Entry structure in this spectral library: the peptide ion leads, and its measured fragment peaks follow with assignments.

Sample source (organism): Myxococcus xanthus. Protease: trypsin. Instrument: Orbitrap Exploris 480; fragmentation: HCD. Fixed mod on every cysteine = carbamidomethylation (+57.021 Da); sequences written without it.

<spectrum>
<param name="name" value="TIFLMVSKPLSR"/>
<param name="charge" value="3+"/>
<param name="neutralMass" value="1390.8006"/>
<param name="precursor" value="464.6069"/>
<m_z>253.094 261.159 267.109 316.159 333.188 343.017 344.210 347.178 348.189 361.025 382.140 392.201 393.745 423.219 431.086 448.211 456.244 456.567 458.740 459.265 460.260 472.287 487.735 494.575 515.806 527.599 527.934 550.796 561.293 561.615 566.261 579.287 582.252 584.960 585.298 586.321 589.342 600.383 601.376 602.370 615.320 626.331 645.876 653.293 669.384 683.847 684.350 687.414 697.362 704.352 705.368 708.366 714.451 715.453 741.362 786.482 837.407 845.420 908.454 916.463 917.521 919.515 1030.596 1100.584</m_z>
<y>0.156 0.707 0.077 0.070 0.341 0.078 0.072 0.069 0.062 0.168 0.076 0.233 0.190 0.212 0.197 0.281 0.149 0.063 0.070 0.616 0.069 0.581 0.106 0.173 0.301 0.123 0.161 0.148 0.652 0.159 0.079 0.066 0.085 0.074 0.113 0.065 1.000 0.193 0.111 0.087 0.123 0.086 0.064 0.081 0.083 0.088 0.102 0.942 0.266 0.321 0.103 0.736 0.065 0.096 0.180 0.534 0.203 0.220 0.062 0.119 0.701 0.072 0.091 0.107</y>
<annotation>"" "" "" "" "" "" "y6++" "" "" "" "" "int FLM" "y7++" "" "" "" "" "" "" "y8++" "" "y4" "" "" "y9++" "" "" "" "" "" "" "" "" "" "" "" "y10++" "y5" "" "" "" "" "" "" "" "" "" "y6" "" "" "" "" "" "" "" "y7" "" "" "" "" "y8" "" "" ""</annotation>
</spectrum>
Certainty: 0.99